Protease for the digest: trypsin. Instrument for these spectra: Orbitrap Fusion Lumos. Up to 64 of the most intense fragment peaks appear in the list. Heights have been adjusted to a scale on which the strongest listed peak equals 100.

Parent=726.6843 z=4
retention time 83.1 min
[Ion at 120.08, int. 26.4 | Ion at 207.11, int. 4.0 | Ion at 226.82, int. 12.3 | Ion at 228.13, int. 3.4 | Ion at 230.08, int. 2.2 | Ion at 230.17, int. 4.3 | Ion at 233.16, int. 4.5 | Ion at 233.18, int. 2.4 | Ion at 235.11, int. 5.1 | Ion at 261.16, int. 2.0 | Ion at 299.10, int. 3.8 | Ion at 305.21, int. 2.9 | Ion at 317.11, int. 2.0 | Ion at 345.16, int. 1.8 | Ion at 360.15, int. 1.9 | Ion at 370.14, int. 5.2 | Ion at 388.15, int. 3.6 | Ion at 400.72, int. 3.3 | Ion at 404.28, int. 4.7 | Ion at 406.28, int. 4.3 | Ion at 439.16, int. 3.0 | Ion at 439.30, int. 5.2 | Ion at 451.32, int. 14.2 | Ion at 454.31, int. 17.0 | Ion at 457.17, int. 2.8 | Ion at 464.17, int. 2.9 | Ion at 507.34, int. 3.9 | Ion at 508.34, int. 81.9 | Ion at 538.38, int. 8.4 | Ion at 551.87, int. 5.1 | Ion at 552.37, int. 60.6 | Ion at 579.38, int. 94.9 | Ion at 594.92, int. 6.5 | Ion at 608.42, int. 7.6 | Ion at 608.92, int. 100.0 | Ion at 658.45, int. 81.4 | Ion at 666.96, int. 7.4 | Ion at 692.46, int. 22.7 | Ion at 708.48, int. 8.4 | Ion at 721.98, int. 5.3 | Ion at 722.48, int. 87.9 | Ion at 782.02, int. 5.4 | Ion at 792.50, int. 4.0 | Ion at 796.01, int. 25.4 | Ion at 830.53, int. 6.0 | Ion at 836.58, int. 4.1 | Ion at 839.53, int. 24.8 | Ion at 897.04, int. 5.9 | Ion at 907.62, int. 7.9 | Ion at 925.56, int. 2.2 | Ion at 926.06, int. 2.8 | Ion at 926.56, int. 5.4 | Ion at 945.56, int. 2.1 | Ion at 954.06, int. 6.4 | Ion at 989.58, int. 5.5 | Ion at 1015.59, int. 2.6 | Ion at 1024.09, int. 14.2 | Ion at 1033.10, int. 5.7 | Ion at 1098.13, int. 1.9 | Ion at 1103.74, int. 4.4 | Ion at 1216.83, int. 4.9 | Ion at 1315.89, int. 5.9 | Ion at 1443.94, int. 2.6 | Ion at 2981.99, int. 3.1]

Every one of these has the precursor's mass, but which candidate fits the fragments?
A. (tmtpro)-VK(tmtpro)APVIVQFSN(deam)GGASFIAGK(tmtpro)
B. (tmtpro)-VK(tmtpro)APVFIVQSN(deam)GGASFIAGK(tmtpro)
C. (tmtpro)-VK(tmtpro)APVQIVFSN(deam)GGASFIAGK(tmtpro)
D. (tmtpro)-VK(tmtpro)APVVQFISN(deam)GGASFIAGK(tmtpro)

Option A.

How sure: 0.95
Peak labels:
m/z 120.08: immonium F
m/z 207.11: int FS-CO
m/z 228.13: int VQ
m/z 230.08: int N(deam)GG
m/z 233.16: int FI-CO
m/z 235.11: int FS
m/z 261.16: int FI
m/z 305.21: cleaved tag
m/z 317.11: int SN(deam)GG
m/z 404.28: b1
m/z 451.32: y1
m/z 454.31: b3 2+
m/z 508.34: y2
m/z 552.37: b5 2+
m/z 579.38: y3
m/z 608.92: b6 2+
m/z 658.45: b7 2+
m/z 692.46: y4
m/z 722.48: b8 2+
m/z 796.01: b9 2+
m/z 830.53: b10-H2O 2+
m/z 836.58: b2
m/z 839.53: y5
m/z 897.04: b11 2+
m/z 907.62: b3
m/z 925.56: b12 2+
m/z 926.06: b12 2+ iso1
m/z 926.56: y6
m/z 945.56: b13-NH3 2+
m/z 954.06: b13 2+
m/z 989.58: b14 2+
m/z 1024.09: b15-H2O 2+
m/z 1033.10: b15 2+
m/z 1103.74: b5
m/z 1216.83: b6
m/z 1315.89: b7
m/z 1443.94: b8